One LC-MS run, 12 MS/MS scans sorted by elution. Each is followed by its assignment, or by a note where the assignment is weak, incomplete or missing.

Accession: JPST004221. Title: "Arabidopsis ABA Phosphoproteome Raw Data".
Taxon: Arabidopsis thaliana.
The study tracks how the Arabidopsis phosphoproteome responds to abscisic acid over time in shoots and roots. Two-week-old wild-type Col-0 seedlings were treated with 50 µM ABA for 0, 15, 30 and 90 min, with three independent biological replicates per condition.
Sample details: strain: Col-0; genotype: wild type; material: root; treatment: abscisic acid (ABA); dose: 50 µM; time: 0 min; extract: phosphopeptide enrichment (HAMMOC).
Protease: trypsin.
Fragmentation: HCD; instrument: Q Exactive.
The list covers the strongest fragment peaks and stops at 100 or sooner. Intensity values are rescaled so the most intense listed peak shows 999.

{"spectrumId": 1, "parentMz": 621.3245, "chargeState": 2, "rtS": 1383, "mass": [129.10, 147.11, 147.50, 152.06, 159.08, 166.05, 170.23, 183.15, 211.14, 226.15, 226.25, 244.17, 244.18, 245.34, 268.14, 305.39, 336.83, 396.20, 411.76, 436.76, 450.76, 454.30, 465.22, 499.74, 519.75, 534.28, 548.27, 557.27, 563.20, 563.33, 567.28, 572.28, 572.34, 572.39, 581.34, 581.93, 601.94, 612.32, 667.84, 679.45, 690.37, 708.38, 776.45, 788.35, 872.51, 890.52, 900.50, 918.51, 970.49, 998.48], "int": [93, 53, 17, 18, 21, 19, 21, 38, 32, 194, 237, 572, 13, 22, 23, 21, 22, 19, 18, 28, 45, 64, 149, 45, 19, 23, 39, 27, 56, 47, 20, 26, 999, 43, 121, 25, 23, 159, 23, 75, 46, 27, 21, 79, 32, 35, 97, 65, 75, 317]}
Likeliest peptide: (pyro)-QRQS(ph)PKPIPK
Posterior probability: 99%
Lower-ranked matches: none
Explained intensity: 76%
Observed mass: 1240.634 Da
Peak assignments:
y1: 147.11
y2: 244.17
y4: 454.30
y6: 679.45
b2: 268.14
b3: 396.20
b4: 563.20
b6: 788.35
b8: 998.48
b8++: 499.74
b9++: 548.27
y1-H2O: 129.10
y2-H2O: 226.15
b4-H3PO4: 465.22
b6-H3PO4: 690.37
b8-H3PO4: 900.50
b8-H3PO4++: 450.76
a8: 970.49
precursor-H3PO4++: 572.34
precursor-H2O++: 612.32
int PI-CO: 183.15
int PI: 211.14

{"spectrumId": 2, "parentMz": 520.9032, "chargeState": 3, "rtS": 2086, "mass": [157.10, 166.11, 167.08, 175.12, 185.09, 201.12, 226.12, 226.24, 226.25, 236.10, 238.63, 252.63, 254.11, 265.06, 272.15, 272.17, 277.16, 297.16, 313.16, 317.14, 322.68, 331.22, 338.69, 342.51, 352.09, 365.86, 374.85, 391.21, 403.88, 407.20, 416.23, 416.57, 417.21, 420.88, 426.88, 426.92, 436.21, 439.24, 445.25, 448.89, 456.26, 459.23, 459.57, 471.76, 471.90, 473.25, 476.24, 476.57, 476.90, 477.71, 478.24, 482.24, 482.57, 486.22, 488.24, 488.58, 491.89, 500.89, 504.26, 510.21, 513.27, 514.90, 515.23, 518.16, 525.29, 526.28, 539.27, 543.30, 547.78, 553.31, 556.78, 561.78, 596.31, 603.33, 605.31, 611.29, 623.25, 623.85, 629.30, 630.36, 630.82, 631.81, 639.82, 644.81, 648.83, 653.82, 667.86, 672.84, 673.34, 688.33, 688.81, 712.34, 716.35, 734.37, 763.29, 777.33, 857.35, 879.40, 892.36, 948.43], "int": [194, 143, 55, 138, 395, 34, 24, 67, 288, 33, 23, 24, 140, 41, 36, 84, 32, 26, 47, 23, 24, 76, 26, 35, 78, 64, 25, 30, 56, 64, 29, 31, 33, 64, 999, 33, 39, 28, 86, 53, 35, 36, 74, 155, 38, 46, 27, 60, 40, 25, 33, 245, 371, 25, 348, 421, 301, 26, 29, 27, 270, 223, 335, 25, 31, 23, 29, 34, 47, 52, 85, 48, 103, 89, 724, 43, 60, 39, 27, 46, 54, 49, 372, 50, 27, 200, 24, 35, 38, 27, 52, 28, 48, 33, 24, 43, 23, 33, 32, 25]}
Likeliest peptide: SPS(ph)PSPFHTPDRR
Posterior probability: 95%
Lower-ranked matches: none
Explained intensity: 51%
Observed mass: 1559.688 Da
Peak assignments:
y1: 175.12
y2: 331.22
y2++: 166.11
y4: 543.30
y4++: 272.15
y5++: 322.68
y6++: 391.21
y8++: 513.27
y9++: 556.78
y10++: 605.31
y10+++: 403.88
y11++: 688.81
y12+++: 491.89
b2: 185.09
b3: 352.09
y4-H2O: 525.29
y4-NH3: 526.28
y8-H2O++: 504.26
y9-H2O++: 547.78
y10-H2O++: 596.31
y11-H3PO4++: 639.82
b2-H2O: 167.08
b3-H3PO4: 254.11
b5-H2O: 518.16
b12-H3PO4++: 644.81
a2: 157.10
precursor-H3PO4+++: 488.24
precursor-H2O+++: 514.90
precursor-NH3+++: 515.23
int PS(ph): 265.06
precursor-H3PO4+++ isotope: 488.58

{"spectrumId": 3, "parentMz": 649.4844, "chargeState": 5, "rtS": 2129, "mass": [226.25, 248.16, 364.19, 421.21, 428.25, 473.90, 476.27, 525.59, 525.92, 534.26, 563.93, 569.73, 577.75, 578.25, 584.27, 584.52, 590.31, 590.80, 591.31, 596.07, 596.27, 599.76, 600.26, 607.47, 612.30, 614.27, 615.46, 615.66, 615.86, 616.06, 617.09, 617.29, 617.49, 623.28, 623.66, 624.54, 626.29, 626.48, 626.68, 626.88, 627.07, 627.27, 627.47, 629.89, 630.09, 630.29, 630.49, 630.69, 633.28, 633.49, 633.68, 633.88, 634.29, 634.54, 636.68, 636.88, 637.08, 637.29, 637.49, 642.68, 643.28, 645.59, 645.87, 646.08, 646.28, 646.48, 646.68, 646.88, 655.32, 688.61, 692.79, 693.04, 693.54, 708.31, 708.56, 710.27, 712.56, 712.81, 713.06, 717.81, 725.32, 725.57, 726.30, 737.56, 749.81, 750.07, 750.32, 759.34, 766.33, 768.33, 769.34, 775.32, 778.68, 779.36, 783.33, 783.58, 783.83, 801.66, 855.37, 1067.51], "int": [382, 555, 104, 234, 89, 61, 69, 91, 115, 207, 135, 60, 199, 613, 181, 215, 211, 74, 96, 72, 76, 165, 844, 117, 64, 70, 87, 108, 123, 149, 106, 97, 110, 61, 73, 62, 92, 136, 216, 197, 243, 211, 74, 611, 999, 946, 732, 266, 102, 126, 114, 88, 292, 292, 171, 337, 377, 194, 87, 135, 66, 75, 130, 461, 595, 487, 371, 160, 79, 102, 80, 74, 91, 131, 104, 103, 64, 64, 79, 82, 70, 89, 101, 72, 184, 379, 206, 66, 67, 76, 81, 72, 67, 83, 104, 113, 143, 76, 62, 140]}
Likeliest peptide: LGKES(ph)DAEPDRM(ox)EDHQELPENHNVETK
Posterior probability: 99%
Lower-ranked matches: none
Explained intensity: 51%
Observed mass: 3242.386 Da
Peak assignments:
y2: 248.16
y4: 476.27
y5: 590.31
y6++: 364.19
y7++: 421.21
y9: 1067.51
y9++: 534.26
y10++: 590.80
y11++: 655.32
y13+++: 525.59
y14+++: 563.93
y19+++: 778.68
y25^5: 615.46
b4: 428.25
b6: 710.27
b16+++: 645.59
b17+++: 688.61
b18+++: 726.30
b20+++: 801.66
b6-H3PO4: 612.30
precursor-H3PO4^5: 629.89
precursor-CH4SO^5: 636.68
precursor-NH3^5: 646.08
y13+++ isotope: 525.92
y10++ isotope: 591.31
y25^5 isotope: 615.66
y25^5 2nd isotope: 615.86
y25^5 3rd isotope: 616.06
precursor-H3PO4^5 isotope: 630.09
precursor-H3PO4^5 2nd isotope: 630.29
precursor-H3PO4^5 3rd isotope: 630.49
precursor-CH4SO^5 isotope: 636.88
precursor-CH4SO^5 2nd isotope: 637.08
precursor-CH4SO^5 3rd isotope: 637.29
precursor-NH3^5 isotope: 646.28
precursor-NH3^5 2nd isotope: 646.48
precursor-NH3^5 3rd isotope: 646.68

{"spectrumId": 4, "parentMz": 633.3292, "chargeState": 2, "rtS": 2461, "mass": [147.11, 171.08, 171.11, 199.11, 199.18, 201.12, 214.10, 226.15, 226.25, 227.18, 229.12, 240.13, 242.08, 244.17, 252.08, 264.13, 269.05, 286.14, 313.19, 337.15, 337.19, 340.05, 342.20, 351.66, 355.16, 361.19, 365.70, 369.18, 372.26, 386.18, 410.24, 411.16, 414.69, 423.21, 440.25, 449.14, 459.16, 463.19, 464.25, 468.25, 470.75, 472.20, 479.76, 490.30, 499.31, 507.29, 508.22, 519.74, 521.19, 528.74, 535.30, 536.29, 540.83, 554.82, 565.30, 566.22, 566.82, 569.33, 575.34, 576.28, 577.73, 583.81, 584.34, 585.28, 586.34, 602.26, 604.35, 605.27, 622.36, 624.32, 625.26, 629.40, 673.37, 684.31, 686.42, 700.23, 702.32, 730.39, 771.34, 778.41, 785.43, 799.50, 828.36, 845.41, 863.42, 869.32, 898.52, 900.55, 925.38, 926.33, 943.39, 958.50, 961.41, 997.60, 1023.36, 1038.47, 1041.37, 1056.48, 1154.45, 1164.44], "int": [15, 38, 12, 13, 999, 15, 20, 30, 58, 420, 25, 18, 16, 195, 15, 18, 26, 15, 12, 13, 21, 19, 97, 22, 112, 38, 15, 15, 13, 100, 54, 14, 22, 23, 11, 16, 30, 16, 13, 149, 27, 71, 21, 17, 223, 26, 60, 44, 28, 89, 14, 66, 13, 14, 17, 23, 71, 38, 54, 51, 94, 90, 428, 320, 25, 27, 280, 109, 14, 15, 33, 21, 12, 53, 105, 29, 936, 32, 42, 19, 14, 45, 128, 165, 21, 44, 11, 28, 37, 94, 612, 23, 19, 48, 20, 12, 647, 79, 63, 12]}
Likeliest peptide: ST(ph)PTLGGSLKPK
Posterior probability: 45%
Lower-ranked matches: S(ph)TPTLGGSLKPK (45%)
Observed mass: 1264.644 Da
Peak assignments, taking the likeliest candidate:
y1: 147.11
y2: 244.17
y3: 372.26
y6: 629.40
y7: 686.42
y8: 799.50
y9: 900.55
y10: 997.60
y10++: 499.31
b2: 269.05
y2-H2O: 226.15
y10-H2O++: 490.30
y11-H3PO4++: 540.83
b2-H3PO4: 171.08
b4-H3PO4: 369.18
b4-H2O: 449.14
precursor-H3PO4++: 584.34
precursor-H2O++: 624.32

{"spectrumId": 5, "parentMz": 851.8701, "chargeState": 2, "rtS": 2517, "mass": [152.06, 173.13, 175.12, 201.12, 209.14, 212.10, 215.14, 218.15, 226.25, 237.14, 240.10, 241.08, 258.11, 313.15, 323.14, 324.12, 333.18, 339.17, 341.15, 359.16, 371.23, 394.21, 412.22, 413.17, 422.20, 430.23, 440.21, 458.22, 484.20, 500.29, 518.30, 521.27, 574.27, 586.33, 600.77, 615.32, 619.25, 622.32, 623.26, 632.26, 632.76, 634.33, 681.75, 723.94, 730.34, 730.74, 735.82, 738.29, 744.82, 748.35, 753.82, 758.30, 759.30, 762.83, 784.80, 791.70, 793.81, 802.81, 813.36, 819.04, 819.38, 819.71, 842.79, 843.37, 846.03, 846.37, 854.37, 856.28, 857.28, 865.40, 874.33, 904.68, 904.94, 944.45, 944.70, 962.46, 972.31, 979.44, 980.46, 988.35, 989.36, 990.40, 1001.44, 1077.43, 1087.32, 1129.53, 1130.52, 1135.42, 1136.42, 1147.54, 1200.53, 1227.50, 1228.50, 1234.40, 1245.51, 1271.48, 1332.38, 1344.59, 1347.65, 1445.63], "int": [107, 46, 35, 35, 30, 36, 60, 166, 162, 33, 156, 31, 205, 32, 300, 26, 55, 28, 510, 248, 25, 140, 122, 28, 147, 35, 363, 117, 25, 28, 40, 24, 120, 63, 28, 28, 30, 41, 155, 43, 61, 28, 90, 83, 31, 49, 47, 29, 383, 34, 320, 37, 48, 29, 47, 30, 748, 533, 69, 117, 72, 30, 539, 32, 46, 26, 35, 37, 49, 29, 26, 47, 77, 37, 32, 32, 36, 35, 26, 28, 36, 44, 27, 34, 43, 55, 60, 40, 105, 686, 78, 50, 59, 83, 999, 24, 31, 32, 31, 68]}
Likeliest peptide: EQTVPANNETSAS(ph)FK
Posterior probability: 70%
Lower-ranked matches: EQTVPANNETS(ph)ASFK (25%)
Observed mass: 1701.726 Da
Peak assignments, taking the likeliest candidate:
y5: 619.25
y9: 1077.43
y11: 1245.51
y11++: 623.26
y12: 1344.59
y13: 1445.63
b2: 258.11
b3: 359.16
b4: 458.22
y5-H3PO4: 521.27
y6-H3PO4: 622.32
y8-H3PO4: 865.40
y9-H3PO4: 979.44
y11-H3PO4: 1147.54
y11-H2O: 1227.50
y11-H3PO4++: 574.27
y13-H3PO4: 1347.65
b2-H2O: 240.10
b2-NH3: 241.08
b3-H2O: 341.15
b4-H2O: 440.21
a4: 430.23
y11-H2O isotope: 1228.50

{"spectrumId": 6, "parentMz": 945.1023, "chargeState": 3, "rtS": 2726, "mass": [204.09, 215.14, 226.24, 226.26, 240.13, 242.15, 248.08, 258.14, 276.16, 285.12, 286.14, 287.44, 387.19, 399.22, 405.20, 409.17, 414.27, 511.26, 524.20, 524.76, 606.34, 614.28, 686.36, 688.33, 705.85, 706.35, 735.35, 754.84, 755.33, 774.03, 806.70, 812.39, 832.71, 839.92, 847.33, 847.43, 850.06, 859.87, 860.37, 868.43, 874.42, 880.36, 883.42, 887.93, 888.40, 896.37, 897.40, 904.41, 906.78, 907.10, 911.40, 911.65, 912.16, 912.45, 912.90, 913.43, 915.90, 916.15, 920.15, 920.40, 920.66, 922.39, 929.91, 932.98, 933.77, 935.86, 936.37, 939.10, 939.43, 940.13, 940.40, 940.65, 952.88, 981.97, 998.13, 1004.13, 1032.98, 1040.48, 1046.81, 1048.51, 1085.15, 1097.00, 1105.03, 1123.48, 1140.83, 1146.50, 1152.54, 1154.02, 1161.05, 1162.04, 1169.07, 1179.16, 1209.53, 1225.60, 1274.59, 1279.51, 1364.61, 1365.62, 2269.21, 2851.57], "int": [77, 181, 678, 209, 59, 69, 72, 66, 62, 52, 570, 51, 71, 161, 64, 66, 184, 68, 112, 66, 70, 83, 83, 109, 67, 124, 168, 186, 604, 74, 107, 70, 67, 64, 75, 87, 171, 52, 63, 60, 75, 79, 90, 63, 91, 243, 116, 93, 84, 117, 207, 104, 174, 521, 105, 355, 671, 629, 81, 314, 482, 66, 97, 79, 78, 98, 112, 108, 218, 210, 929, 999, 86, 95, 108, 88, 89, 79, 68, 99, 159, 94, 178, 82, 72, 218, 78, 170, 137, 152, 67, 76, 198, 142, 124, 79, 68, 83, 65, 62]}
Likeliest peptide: DAVLQNDDSTPAHPGKS(ph)PVRSS(ph)PAVK
Posterior probability: 60%
Lower-ranked matches: DAVLQNDDSTPAHPGKS(ph)PVRS(ph)SPAVK (15%); DAVLQNDDSTPAHPGKSPVRS(ph)S(ph)PAVK (10%)
Observed mass: 2832.285 Da
Peak assignments, taking the likeliest candidate:
y4: 414.27
y13++: 735.35
y16++: 887.93
y18++: 981.97
y20++: 1097.00
y21++: 1154.02
y23++: 1274.59
y23+++: 850.06
b3: 286.14
b4: 399.22
b13: 1364.61
y5-H3PO4++: 242.15
y13-H3PO4++: 686.36
y18-H3PO4++: 932.98
y21-H3PO4++: 1105.03
y22-H3PO4++: 1169.07
y23-H3PO4++: 1225.60
b9-H2O: 940.40
b12-H2O: 1209.53
a3: 258.14
precursor-H3PO4+++: 912.45
precursor-H2O+++: 939.10
precursor-NH3+++: 939.43
b13 isotope: 1365.62

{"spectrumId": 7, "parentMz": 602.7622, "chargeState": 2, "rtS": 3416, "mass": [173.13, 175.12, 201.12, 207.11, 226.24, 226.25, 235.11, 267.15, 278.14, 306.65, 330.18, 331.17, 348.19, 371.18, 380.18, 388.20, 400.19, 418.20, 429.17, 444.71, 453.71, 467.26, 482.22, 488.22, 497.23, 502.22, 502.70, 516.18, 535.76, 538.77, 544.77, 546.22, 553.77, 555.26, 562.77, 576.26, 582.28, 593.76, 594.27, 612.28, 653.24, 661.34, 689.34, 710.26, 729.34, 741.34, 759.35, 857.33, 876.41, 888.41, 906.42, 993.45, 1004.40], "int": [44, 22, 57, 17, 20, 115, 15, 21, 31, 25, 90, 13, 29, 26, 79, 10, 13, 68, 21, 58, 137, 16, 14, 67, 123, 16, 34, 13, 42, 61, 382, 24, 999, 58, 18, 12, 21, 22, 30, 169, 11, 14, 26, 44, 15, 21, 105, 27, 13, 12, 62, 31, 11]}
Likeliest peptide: LSFFGHSS(ph)SR
Posterior probability: 40%
Lower-ranked matches: LSFFGHSSS(ph)R (35%); LSFFGHS(ph)SSR (25%)
Observed mass: 1203.510 Da
Peak assignments, taking the likeliest candidate:
y1: 175.12
y4: 516.18
y5: 653.24
y6: 710.26
y7: 857.33
y7++: 429.17
y8: 1004.40
y8++: 502.70
y9++: 546.22
b2: 201.12
b3: 348.19
b6: 689.34
y3-H3PO4: 331.17
y4-H3PO4: 418.20
y5-H3PO4: 555.26
y5-H3PO4++: 278.14
y6-H3PO4: 612.28
y6-H3PO4++: 306.65
y7-H3PO4: 759.35
y7-H3PO4++: 380.18
y8-H3PO4: 906.42
y8-H3PO4++: 453.71
y9-H3PO4: 993.45
y9-H3PO4++: 497.23
b3-H2O: 330.18
a2: 173.13
a6: 661.34
precursor-H3PO4++: 553.77
precursor-H2O++: 593.76
int SF-CO: 207.11
int SF: 235.11

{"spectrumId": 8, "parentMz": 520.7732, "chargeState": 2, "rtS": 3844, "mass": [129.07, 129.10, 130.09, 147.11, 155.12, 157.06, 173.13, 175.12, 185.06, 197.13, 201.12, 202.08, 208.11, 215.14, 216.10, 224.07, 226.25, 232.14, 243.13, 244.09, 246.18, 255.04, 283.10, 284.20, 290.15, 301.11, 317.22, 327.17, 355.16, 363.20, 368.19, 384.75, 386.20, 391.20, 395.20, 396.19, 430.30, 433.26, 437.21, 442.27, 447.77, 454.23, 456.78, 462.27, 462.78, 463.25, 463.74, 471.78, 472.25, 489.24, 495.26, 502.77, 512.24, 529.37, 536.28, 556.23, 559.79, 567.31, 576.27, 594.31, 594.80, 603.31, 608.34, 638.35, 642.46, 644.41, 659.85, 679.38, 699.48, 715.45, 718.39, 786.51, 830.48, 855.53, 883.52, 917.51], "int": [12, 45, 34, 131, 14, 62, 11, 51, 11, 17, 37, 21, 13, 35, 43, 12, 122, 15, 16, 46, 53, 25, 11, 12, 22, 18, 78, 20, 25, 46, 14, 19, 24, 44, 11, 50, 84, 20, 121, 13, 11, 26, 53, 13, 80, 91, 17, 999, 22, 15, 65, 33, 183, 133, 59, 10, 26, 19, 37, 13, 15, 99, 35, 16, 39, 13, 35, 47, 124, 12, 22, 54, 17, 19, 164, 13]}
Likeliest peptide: S(ph)SSGLVIAVK
Posterior probability: 50%
Lower-ranked matches: SS(ph)SGLVIAVK (50%)
Observed mass: 1039.532 Da
Peak assignments, taking the likeliest candidate:
y1: 147.11
y2: 246.18
y3: 317.22
y4: 430.30
y5: 529.37
y6: 642.46
y7: 699.48
y8: 786.51
b2: 255.04
y1-H2O: 129.10
y1-NH3: 130.09
y8-H2O++: 384.75
y9-H2O: 855.53
b2-H3PO4: 157.06
b3-H3PO4: 244.09
b4-H3PO4: 301.11
precursor-H3PO4++: 471.78
int VIA: 284.20

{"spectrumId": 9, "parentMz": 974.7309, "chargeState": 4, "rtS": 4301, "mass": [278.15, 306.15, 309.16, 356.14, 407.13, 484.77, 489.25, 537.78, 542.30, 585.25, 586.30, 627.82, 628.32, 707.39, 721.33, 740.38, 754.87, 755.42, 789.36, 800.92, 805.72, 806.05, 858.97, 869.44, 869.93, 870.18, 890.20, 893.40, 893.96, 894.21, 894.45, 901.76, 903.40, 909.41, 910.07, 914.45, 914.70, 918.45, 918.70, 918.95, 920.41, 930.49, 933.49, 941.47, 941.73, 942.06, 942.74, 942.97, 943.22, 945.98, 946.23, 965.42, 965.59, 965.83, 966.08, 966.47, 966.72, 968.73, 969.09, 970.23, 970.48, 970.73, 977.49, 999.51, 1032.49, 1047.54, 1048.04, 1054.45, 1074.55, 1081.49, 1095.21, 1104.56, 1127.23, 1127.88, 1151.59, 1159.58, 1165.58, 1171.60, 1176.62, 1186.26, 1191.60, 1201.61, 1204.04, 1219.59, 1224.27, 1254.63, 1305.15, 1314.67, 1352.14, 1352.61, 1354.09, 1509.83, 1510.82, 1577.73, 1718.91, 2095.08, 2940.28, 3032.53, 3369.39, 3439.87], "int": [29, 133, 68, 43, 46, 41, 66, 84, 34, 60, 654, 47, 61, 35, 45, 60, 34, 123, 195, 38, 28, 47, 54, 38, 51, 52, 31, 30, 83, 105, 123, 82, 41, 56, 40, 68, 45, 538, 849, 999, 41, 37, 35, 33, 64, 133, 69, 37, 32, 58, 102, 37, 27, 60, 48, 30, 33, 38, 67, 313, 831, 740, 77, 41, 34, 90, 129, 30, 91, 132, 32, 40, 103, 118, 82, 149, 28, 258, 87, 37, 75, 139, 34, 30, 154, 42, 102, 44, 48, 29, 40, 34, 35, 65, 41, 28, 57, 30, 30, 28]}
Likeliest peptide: QPPPPPPRPQTPPTFVPEETQPQT(ph)PPPPNQHQTR
Posterior probability: 90%
Lower-ranked matches: none
Explained intensity: 66%
Observed mass: 3894.894 Da
Peak assignments:
y8: 977.49
y8++: 489.25
y9: 1074.55
y9++: 537.78
y10: 1171.60
y10++: 586.30
y11: 1352.61
y13: 1577.73
y13++: 789.36
y18++: 1081.49
y18+++: 721.33
y23++: 1352.14
y23+++: 901.76
y30+++: 1159.58
y32+++: 1224.27
y32++++: 918.45
y11-H3PO4: 1254.63
y11-H3PO4++: 627.82
y13-H3PO4++: 740.38
b3-NH3: 306.15
b11-NH3: 1176.62
b16-H2O++: 858.97
precursor-H2O++++: 970.23
precursor-NH3++++: 970.48
int PPN: 309.16
int PEE: 356.14
int PQT(ph): 407.13
int PPTFV: 542.30
int PEETQ: 585.25
y11-H3PO4++ isotope: 628.32
y32++++ isotope: 918.70
y32++++ 2nd isotope: 918.95
precursor-NH3++++ isotope: 970.73

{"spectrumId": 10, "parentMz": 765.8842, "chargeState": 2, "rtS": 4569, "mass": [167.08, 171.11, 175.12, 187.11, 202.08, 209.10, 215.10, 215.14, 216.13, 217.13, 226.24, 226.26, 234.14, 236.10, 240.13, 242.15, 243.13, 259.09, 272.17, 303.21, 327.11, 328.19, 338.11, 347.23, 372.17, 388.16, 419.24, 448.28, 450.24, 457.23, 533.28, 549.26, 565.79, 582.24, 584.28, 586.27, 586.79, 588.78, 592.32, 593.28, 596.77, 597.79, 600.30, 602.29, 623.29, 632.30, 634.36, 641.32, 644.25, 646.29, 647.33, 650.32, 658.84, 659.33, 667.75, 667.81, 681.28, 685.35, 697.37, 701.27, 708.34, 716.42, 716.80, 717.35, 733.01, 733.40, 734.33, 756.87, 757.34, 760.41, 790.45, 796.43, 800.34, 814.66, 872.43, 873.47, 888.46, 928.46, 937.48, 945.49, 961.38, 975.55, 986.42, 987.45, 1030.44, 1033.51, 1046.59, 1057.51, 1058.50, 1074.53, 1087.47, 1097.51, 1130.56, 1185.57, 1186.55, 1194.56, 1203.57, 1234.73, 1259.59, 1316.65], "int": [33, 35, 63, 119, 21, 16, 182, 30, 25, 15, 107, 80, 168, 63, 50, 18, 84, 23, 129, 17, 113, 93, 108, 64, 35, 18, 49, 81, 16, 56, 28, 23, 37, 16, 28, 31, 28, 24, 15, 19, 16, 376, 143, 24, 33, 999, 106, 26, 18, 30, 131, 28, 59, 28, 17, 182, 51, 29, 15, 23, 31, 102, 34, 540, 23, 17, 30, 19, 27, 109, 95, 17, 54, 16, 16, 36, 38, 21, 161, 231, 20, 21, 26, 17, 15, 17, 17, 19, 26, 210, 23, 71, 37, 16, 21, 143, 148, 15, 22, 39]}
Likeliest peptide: DVLEEGQINNFPR
Posterior probability: 99%
Lower-ranked matches: none
Explained intensity: 28%
Observed mass: 1529.754 Da
Peak assignments:
y1: 175.12
y2: 272.17
y3: 419.24
y4: 533.28
y5: 647.33
y6: 760.41
y7: 888.46
y8: 945.49
y9: 1074.53
y10: 1203.57
y10++: 602.29
y11: 1316.65
y11++: 658.84
b2: 215.10
b3: 328.19
b4: 457.23
b5: 586.27
b11: 1259.59
y8-NH3: 928.46
y9-NH3: 1057.51
y10-H2O: 1185.57
y10-NH3: 1186.55
y10-H2O++: 593.28
y11-NH3++: 650.32
a2: 187.11
precursor-H2O++: 756.87
int LEE: 372.17

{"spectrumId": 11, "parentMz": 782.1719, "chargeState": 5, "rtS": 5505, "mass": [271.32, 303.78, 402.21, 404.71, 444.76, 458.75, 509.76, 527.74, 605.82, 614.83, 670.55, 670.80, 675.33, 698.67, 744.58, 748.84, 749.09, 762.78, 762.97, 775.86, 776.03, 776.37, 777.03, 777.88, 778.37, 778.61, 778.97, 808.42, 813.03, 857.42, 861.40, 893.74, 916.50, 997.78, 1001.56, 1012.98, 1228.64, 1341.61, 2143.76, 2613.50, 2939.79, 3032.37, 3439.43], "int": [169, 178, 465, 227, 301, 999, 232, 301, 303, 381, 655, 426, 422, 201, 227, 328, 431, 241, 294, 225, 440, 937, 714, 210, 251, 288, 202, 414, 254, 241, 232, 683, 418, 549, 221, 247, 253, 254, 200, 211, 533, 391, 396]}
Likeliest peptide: THKPNQPIPSQPFASSS(ph)PSFHPQADPTHPFASSTAK
Posterior probability: 30%
Lower-ranked matches: THKPNQPIPSQPFASS(ph)SPSFHPQADPTHPFASSTAK (10%); THKPNQPIPSQPFASSSPS(ph)FHPQADPTHPFASSTAK (10%); THKPNQPIPSQPFAS(ph)SSPSFHPQADPTHPFASSTAK (10%)
Observed mass: 3905.823 Da
Peak assignments, taking the likeliest candidate:
y8: 808.42
y8++: 404.71
y15++: 777.88
y25+++: 893.74
y28+++: 997.78
b7++: 402.21
b8: 916.50
b8++: 458.75
b11: 1228.64
b11++: 614.83
b11-H2O++: 605.82

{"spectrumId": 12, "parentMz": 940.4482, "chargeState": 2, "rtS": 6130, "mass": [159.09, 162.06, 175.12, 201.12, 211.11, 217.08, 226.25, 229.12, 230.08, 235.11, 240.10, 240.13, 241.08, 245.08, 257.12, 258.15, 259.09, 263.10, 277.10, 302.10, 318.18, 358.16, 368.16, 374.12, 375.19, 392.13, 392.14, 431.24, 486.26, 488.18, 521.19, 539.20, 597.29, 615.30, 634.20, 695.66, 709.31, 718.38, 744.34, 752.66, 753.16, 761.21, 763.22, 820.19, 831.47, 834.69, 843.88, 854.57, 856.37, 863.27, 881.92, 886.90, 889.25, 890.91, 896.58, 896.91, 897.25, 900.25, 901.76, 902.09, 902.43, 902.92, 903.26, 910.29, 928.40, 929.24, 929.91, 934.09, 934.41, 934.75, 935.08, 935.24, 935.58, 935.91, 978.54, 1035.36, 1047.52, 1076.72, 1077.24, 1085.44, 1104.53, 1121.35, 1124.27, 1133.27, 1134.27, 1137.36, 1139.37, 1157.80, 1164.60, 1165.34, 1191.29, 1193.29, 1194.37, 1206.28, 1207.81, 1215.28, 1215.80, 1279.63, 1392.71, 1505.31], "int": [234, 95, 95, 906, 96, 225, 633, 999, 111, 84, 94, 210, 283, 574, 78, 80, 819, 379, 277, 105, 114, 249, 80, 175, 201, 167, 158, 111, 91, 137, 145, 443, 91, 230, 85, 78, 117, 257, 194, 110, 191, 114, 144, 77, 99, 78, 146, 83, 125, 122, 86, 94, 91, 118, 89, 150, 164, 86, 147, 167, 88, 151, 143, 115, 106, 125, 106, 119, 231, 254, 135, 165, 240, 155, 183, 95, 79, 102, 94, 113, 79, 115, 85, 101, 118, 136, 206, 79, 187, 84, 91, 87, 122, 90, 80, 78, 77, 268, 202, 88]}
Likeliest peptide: DDAWLDGEFISTVQQR
Posterior probability: 90%
Lower-ranked matches: none
Explained intensity: 11%
Observed mass: 1878.882 Da
Peak assignments:
y1: 175.12
y3: 431.24
y6: 718.38
y7: 831.47
y8: 978.54
y10: 1164.60
y11: 1279.63
y12: 1392.71
b3: 302.10
b4: 488.18
Imm-W: 159.09